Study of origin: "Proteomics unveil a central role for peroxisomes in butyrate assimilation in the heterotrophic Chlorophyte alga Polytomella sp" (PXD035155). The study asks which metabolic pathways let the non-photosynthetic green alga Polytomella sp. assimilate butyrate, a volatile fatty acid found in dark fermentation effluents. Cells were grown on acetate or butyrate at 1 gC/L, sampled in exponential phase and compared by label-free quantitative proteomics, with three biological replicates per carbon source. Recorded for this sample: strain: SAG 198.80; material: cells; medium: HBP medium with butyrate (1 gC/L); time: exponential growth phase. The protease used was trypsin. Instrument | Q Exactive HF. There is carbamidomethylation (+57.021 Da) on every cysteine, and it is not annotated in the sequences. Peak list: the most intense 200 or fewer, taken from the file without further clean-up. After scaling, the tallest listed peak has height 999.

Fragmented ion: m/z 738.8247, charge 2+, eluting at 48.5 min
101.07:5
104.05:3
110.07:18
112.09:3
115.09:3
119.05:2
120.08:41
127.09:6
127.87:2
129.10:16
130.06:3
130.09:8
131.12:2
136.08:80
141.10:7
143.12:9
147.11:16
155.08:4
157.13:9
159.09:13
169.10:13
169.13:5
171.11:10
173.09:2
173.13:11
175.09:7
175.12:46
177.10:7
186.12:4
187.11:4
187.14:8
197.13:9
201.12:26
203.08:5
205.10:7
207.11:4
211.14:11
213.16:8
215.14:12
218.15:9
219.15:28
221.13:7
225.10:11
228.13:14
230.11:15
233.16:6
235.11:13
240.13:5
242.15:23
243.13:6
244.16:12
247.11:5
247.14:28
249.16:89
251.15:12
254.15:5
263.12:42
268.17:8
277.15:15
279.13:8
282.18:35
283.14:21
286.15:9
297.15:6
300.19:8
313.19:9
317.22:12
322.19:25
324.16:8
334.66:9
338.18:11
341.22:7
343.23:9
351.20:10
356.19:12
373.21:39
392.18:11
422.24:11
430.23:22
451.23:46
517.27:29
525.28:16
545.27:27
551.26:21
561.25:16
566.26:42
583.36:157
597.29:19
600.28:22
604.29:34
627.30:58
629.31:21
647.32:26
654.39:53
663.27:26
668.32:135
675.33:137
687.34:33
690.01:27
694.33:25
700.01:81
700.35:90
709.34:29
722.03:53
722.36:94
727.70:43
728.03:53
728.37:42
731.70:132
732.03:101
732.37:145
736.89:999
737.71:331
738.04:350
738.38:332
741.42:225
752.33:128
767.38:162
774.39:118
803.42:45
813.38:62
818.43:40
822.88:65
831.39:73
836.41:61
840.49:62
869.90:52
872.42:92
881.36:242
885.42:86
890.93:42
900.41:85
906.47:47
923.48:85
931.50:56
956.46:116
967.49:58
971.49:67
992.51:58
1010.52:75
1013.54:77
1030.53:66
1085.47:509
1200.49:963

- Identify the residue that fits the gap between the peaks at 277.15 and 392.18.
  Between the peaks lies a gap of 115.03, matching aspartate (D), for which the residue mass is 115.03.

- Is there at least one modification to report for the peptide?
  Nope.

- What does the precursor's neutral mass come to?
  1475.635 Da. Working: subtract the proton mass 1.00728 from the m/z, then multiply by 2.

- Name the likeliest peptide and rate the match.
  {"YLDGFEWDEFR": "confident, 99%"}

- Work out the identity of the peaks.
  1200.49 (y9), 1085.47 (y8), 881.36 (y6), 752.33 (y5), 249.16 (a2), 136.08 (immonium Y), 175.12 (y1), 451.23 (y3), 566.26 (y4), 120.08 (immonium F), 322.19 (y2), 277.15 (b2), 392.18 (b3), 112.09 (immonium R-NH3)

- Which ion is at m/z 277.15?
  The ion b2 accounts for m/z 277.15: the first 2 residues (YL), charge 1+.